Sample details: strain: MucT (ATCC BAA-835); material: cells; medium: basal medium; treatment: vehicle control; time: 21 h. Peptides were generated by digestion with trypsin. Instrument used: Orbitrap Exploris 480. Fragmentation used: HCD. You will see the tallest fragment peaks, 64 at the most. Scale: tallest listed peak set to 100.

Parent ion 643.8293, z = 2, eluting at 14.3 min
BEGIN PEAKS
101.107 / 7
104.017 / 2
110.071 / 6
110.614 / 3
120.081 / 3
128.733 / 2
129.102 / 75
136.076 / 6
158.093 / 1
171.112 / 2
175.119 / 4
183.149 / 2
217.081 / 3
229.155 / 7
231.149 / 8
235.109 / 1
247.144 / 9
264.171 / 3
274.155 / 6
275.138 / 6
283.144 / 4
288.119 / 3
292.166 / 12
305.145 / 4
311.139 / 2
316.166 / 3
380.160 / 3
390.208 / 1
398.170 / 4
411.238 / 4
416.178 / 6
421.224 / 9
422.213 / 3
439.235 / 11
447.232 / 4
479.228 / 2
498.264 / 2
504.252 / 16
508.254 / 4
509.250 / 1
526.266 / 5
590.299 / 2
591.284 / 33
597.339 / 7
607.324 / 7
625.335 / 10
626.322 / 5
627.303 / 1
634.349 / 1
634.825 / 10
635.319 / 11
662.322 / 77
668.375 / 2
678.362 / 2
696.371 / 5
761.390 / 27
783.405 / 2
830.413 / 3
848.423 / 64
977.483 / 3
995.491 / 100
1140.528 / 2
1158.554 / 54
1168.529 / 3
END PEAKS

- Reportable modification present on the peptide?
  Modifications to report: none.

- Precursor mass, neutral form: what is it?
  1285.644 Da, found by subtracting 1.00728 from the m/z and multiplying the difference by 2.

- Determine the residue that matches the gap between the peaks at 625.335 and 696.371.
  Here the gap is 71.036, a match for alanine (A) with its residue mass of 71.037.

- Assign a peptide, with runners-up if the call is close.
  KYFSVASGGGTGR
Estimated probability: 0.99

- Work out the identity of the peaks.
  y1 175.119, y4 390.208, y5 447.232, y6 504.252, y7 591.284, y8 662.322, y9 761.390, y10 848.423, y11 995.491, y12 1158.554, b2 292.166, b3 439.235, b4 526.266, b5 625.335, b6 696.371, b7 783.405, y1-NH3 158.093, y10-H2O 830.413, y11-H2O 977.483, b2-H2O 274.155, b2-NH3 275.138, b3-H2O 421.224, b4-H2O 508.254, b5-H2O 607.324, b6-H2O 678.362, a1 101.107, a2 264.171, a3 411.238, a5 597.339, a6 668.375, precursor-H2O++ 634.825, precursor-NH3++ 635.319, int VA 171.112, int FS 235.109, int YF-CO 283.144, int YF 311.139, int YFS-H2O 380.160, int YFS 398.170, imm. F 120.081, imm. Y 136.076

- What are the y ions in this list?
  y1, y4, y5, y6, y7, y8, y9, y10, y11 and y12.

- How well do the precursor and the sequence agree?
  Calculated m/z: 643.8280; error: +2.0 ppm.

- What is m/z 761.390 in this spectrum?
  Identity of m/z 761.390: y9 - the last 9 residues (VASGGGTGR), charge 1+.

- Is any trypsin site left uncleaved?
  1 in total, after K1.